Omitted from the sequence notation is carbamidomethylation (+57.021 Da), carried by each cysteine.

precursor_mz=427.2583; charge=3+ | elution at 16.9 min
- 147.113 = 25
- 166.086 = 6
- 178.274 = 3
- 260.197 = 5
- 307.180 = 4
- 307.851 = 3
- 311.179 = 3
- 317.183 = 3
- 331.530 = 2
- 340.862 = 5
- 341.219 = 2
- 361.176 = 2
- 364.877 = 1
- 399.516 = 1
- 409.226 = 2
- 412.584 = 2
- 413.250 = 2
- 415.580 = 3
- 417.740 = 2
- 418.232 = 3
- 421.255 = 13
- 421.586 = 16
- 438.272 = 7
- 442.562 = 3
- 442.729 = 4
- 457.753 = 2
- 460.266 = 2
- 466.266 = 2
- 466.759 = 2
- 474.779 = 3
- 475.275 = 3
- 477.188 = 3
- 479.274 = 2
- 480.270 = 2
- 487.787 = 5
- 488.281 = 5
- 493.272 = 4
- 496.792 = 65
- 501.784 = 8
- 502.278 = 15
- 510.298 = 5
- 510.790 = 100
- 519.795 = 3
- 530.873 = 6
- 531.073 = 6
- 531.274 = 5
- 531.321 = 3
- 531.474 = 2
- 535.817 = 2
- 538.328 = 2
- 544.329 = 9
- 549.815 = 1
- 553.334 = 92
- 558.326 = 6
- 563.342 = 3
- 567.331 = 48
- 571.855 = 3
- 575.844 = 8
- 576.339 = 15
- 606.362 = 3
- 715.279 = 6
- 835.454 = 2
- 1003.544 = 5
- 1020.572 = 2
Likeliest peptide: HTRLRTSPALK [80%]; or another sequence or form [20%]
Peak labels:
y1: 147.113
y2: 260.197
b7-H2O 2+: 417.740
b7-NH3 2+: 418.232
precursor-H2O 3+: 421.255
precursor-NH3 3+: 421.586
b8-H2O 2+: 466.266
b8-NH3 2+: 466.759
b8 2+: 475.275
b9-H2O 2+: 501.784
b9-NH3 2+: 502.278
b9 2+: 510.790
b10-H2O 2+: 558.326
y10-NH3 2+: 563.342
b10 2+: 567.331
y10 2+: 571.855
b7-NH3: 835.454
b9-NH3: 1003.544
b9: 1020.572

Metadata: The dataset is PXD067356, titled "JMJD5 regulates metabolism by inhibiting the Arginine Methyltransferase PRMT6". The study's record names Homo sapiens and Mus musculus. Sample details: genotype: JMJD5 wild type. Proteins were proteolysed with trypsin. Instrument = Orbitrap Fusion Lumos; fragmentation = HCD.